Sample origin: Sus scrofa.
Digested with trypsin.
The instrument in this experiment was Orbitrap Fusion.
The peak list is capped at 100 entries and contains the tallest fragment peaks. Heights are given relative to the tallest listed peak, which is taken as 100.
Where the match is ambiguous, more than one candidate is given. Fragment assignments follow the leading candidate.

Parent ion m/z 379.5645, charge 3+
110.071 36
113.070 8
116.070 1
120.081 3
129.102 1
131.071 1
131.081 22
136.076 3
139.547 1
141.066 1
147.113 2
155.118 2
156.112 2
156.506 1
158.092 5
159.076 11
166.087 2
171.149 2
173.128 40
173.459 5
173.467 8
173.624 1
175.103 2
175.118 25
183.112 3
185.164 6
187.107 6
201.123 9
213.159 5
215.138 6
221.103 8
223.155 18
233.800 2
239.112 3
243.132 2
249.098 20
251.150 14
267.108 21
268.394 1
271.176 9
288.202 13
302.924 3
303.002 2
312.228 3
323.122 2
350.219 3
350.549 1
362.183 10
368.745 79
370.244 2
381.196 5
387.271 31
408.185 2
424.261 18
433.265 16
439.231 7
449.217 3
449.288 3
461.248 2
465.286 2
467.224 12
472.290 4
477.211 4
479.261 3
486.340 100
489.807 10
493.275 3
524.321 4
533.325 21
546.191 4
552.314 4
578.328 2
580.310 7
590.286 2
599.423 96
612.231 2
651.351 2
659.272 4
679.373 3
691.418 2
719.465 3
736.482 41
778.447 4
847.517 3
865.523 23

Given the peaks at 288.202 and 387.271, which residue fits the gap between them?
Gap of 99.069 observed, consistent with residue mass 99.068 for valine (V).

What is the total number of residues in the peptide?
It contains 10 residues.

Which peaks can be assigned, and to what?
ion	m/z
y_4	486.340
y_5	599.423
y_6^2+	368.745
y_6	736.482
internal SL-CO	173.128
Imm-H	110.071
y_3	387.271
y_1	175.118
y_7	865.523
a_2	131.081
y_9^2+	533.325
internal EH	267.108
internal EH-H2O	249.098
y_7-H2O^2+	424.261
internal HI-CO	223.155
y_7^2+	433.265
internal HI	251.150
y_2	288.202
internal SLEH	467.224
b_2	159.076
y_8^2+	489.807
y_2-NH3	271.176
internal SL	201.123
internal LE-CO	215.138
internal IV-CO	185.164
internal IV	213.159
y_1-NH3	158.092
y_9-H2O^2+	524.321
internal EHIV	479.261
internal EH-CO	239.112
internal LEHI	493.275
internal SL-H2O	183.112
internal IVV	312.228
internal HIVV	449.288
y_7-H2O	847.517
internal HIV	350.219
internal LE	243.132
b_6	651.351
y_3-NH3	370.244
b_2-H2O	141.066

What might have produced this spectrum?
ASLEHIVVIR
Match confidence: firm
Runners-up: none

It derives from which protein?
Inter-alpha-trypsin inhibitor heavy chain H4 (ITIH4, P79263), residues 787 to 796; it is shared, with other genes numbering 14.